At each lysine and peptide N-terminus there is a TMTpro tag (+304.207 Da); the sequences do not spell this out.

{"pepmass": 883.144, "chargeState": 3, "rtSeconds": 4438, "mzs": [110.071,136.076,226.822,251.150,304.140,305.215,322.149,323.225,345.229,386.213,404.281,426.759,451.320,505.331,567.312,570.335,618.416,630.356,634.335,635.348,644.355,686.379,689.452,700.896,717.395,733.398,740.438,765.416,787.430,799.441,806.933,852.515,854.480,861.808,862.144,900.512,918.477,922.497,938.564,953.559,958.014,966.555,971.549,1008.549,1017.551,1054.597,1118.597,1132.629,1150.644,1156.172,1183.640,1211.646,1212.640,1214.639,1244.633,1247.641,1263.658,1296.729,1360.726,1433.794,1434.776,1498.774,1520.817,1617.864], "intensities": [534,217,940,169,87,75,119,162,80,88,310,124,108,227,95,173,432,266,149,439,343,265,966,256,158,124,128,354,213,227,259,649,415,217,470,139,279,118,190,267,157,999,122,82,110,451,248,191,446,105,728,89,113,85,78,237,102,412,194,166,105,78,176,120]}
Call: VTLAYNPSHLETVNAVALGM[Oxidation]AR 0.99
Molecular formula: C110[13C]7H192N30[15N]2O35S
Protein: oxoglutarate dehydrogenase (succinyl-transferring) (sucA, Q6MJP2)
Protein positions: 278-299
Taxon: Bdellovibrio bacteriovorus
Neutral mass: 2646.410 Da
Residues the ladder does not order: P7-S8, A17-R22
Explained peaks:
ion	m/z
immonium H	110.07
immonium Y	136.08
internal HL	251.15
internal PSH-H2O	304.14
intact tag	305.22
internal PSH	322.15
y4-CH4SO	386.21
b1	404.28
b2	505.33
y6-CH4SO	570.34
b3	618.42
y6	634.34
b9-H2O 2+	635.35
b9 2+	644.36
b4	689.45
b10 2+	700.90
y7	733.40
y8-CH4SO	740.44
b11 2+	765.42
b12-H2O 2+	806.93
b5	852.52
y9-CH4SO	854.48
precursor-CH4SO 3+	861.81
precursor-CH4SO 3+ isotope	862.14
y9	918.48
b14 2+	922.50
a6	938.56
y10-CH4SO	953.56
b15 2+	958.01
b6	966.56
y10	1017.55
y11-CH4SO	1054.60
y11	1118.60
b8-H2O	1132.63
b8	1150.64
y12-CH4SO	1183.64
y12	1247.64
y13-CH4SO	1296.73
y13	1360.73
y14-CH4SO	1433.79
y15-CH4SO	1520.82
y16-CH4SO	1617.86

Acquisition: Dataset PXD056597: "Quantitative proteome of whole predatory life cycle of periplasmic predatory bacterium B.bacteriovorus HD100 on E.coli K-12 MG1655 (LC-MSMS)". The analysed material came from Bdellovibrio bacteriovorus HD100. Conditions of this sample: strain: HD100 and K-12 MG1655; material: cell pellet; genotype: wild type; medium: Ca/HEPES buffer. Digestion enzyme: trypsin. Instrument for these spectra: Orbitrap Fusion Lumos.